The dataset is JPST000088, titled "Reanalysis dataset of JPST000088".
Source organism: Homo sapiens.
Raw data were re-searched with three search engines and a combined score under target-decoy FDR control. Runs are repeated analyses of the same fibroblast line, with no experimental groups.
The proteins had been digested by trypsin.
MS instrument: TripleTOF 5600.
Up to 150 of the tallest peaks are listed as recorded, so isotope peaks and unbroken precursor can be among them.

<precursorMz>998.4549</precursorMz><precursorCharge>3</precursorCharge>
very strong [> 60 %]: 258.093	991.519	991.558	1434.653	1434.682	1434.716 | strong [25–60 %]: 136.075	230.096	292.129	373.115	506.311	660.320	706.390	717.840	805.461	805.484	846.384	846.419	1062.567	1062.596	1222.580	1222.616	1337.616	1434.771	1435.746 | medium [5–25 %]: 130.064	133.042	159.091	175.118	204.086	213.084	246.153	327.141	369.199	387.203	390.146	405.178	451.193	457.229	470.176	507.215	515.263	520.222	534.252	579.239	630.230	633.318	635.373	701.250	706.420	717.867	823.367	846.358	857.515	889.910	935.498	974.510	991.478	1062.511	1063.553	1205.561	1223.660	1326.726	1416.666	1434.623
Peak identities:
175.118	y1 +R
246.153	y2 +A
506.311	y4 +FL
706.390	y6 +AE
805.461	y7 +V
991.519	y9 +GE
1062.567	y10 +A
1222.580	y11 +C(cam)
1337.616	y12 +D
1434.682	y13 +P
717.840	y13²⁺
846.384	y15²⁺ +PC(cam)
889.910	y16²⁺ +S
292.129	b2 +YQ
974.510	y9-NH3
1205.561	y11-NH3
1416.666	y13-H2O
660.320	b5-H2O
823.367	b6-H2O
230.096	internal PC(cam)-CO
258.093	internal PC(cam)
387.203	internal VTW
515.263	internal QVTW
133.042	C(cam) immonium
136.075	Y immonium
159.091	W immonium
Proposed peptides: {"YQVTWYTSWSPC(cam)PDC(cam)AGEVAEFLAR": "99%"}
Backbone bonds with an ion: 13 of 24 | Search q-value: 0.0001 | From protein: DNA dC->dU-editing enzyme APOBEC-3C (APOBEC3C, Q9NRW3) | Protein positions: 86-110 | Organism: Homo sapiens | Residues the ladder does not order: Y1-Q2, V3-W9, P11-C12, G17-E18, A20-E21, F22-L23